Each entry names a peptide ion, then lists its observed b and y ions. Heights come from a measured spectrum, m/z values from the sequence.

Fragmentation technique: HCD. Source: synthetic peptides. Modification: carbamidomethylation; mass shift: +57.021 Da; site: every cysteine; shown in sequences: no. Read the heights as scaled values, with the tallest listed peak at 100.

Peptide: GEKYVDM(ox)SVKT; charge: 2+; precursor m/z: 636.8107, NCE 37
1086.55=5 "y9+"
1025.46=4 "b9+"
958.46=37 "y8+"
926.39=12 "b8+"
795.39=35 "y7+"
696.32=26 "y6+"
692.33=21 "b6+"
581.30=22 "y5+"
577.30=31 "b5+"
543.78=7 "y9++"
478.23=71 "b4+"
463.70=2 "b8++"
434.26=15 "y4+"
420.18=4 "b7++"
347.23=10 "y3+"
315.17=20 "b3+"
248.16=100 "y2+"
187.07=18 "b2+"
120.07=5 "y1+"

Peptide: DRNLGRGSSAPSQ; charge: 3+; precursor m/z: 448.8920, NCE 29
599.80=43 "b12++"
556.28=3 "b5+"
507.76=100 "b10++"
499.26=2 "b4+"
472.24=9 "b9++"
331.16=7 "y3+"
234.11=3 "y2+"
147.08=26 "y1+"

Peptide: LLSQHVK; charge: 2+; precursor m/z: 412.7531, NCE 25
711.41=28 "y6+"
678.39=3 "b6+"
598.33=100 "y5+"
579.32=2 "b5+"
511.30=3 "y4+"
383.24=6 "y3+"
356.21=10 "y6++"
299.67=2 "y5++"
246.18=3 "y2+"
227.18=20 "b2+"
147.11=8 "y1+"

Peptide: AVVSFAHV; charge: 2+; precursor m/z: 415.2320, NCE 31
758.42=2 "y7+"
659.35=49 "y6+"
560.28=61 "y5+"
473.25=16 "y4+"
326.18=27 "y3+"
270.18=3 "b3+"
255.15=100 "y2+"
171.11=54 "b2+"
118.09=3 "y1+"

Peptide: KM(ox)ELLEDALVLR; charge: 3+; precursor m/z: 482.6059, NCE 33
1059.54=2 "b9+"
946.46=13 "b8+"
875.42=22 "b7+"
815.46=17 "y7+"
760.39=9 "b6+"
686.42=50 "y6+"
631.35=39 "b5+"
571.39=38 "y5+"
518.26=46 "b4+"
500.36=78 "y4+"
438.21=3 "b7++"
405.18=8 "b3+"
387.27=100 "y3+"
380.70=3 "b6++"
316.18=2 "b5++"
288.20=40 "y2+"
276.14=4 "b2+"
250.68=5 "y4++"
194.14=2 "y3++"
175.12=31 "y1+"